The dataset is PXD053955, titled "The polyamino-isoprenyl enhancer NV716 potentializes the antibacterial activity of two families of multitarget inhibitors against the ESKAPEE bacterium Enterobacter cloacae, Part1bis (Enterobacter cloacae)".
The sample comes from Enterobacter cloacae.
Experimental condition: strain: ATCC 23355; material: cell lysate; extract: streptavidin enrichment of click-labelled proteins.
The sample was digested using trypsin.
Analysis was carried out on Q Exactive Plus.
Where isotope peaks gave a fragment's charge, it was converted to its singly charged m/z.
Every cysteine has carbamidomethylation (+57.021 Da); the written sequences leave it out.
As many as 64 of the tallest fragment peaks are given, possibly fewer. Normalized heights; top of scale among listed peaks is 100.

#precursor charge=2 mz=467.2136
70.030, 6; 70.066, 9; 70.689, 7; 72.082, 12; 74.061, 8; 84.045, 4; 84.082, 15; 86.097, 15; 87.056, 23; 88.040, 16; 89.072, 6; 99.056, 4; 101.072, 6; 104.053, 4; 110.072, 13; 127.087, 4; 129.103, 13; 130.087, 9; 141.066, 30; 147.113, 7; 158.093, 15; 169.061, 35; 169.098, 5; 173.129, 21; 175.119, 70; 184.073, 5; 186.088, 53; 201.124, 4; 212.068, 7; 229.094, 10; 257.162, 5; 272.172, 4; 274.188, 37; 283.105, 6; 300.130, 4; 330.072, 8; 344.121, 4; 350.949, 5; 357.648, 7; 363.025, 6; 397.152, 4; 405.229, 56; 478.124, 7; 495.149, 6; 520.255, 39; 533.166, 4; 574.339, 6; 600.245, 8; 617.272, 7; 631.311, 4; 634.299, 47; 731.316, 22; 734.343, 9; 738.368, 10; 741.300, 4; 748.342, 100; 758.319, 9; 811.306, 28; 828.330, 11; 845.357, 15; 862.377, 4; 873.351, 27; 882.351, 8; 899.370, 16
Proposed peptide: ANNNDMVR 99%
Chemical formula: C35H60N14O14S; Calculated mass: 932.4134 Da; Precursor error: -0.8 ppm; Cleavages seen: 7 of 7; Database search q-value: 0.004; Neutral mass: 932.413 Da; Residues whose order the peaks leave open: none
Interpreted peaks: 748.342 y6 | 175.119 y1 | 405.229 y3 | 186.088 b2 | 634.299 y5 | 520.255 y4 | 274.188 y2 | 169.061 b2-NH3 | 87.056 imm(N) | 731.316 y6-NH3 | 88.040 imm(D) | 158.093 a2 | 845.357 y7-NH3 | 72.082 imm(V) | 229.094 internal-NN | 617.272 y5-NH3 | 283.105 b3-NH3 | 257.162 y2-NH3 | 741.300 b7-H2O | 104.053 imm(M) | 862.377 y7 | 397.152 b4-NH3 | 300.130 b3 | 344.121 internal-NND